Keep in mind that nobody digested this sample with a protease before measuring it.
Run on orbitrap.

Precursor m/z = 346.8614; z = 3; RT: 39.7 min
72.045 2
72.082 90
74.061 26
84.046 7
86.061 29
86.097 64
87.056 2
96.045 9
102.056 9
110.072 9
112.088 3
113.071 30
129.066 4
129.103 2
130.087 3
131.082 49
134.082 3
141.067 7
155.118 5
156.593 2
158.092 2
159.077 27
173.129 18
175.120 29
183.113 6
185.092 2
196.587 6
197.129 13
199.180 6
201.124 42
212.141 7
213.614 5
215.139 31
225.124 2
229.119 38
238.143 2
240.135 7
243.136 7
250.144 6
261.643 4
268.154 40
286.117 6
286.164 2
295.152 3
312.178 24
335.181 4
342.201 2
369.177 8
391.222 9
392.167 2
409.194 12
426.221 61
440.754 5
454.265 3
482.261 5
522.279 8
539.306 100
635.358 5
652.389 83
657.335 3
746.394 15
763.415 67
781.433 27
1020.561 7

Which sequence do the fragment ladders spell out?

Precursor record: m/z 346.8614 | charge 3+ | neutral mass 1037.562 Da.

y ladder from the C-terminus, baseline water + proton = 19.018:
y1 175.120: +156.102 = R
y2 312.178: +137.058 = H
y3 426.221: +114.043 = N
y4 539.306: +113.085 = L/I
y5 652.389: +113.083 = L/I
y6 781.433: +129.044 = E
Last y ion to MH+: 257.14 = a mass that would fit E + K, or R + T

The steps fix [257.14 Da]ELLNHR, where a mass stands for residues that they leave open. Each L may be isoleucine.

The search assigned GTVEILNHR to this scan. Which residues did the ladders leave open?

GTV accounts for the 257.14 gap (calc. 257.138).
Whole peptide: calculated 1037.562 Da, measured 1037.562.

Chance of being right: 99%
Ions assigned: 175.12 (y1); 312.18 (y2); 156.59 (y2++); 426.22 (y3); 213.61 (y3++); 539.31 (y4); 652.39 (y5); 781.43 (y6); 391.22 (y6++); 440.75 (y7++); 159.08 (b2); 158.09 (y1-NH3); 295.15 (y2-NH3); 409.19 (y3-NH3); 522.28 (y4-NH3); 261.64 (y4-NH3++); 635.36 (y5-NH3); 763.42 (y6-H2O); 141.07 (b2-H2O); 240.14 (b3-H2O); 369.18 (b4-H2O); 482.26 (b5-H2O); 131.08 (a2); 173.13 (internal-TV-CO); 183.11 (internal-TV-H2O); 201.12 (internal-TV); 215.14 (internal-EI-CO); 225.12 (internal-EI-H2O); 229.12 (internal-VE); 243.14 (internal-EI); 342.20 (internal-VEI); 72.08 (imm(V)); 74.06 (imm(T)); 84.05 (imm(E-H2O)); 86.10 (imm(L/I)); 87.06 (imm(N)); 102.06 (imm(E)); 110.07 (imm(H)); 112.09 (imm(R-NH3))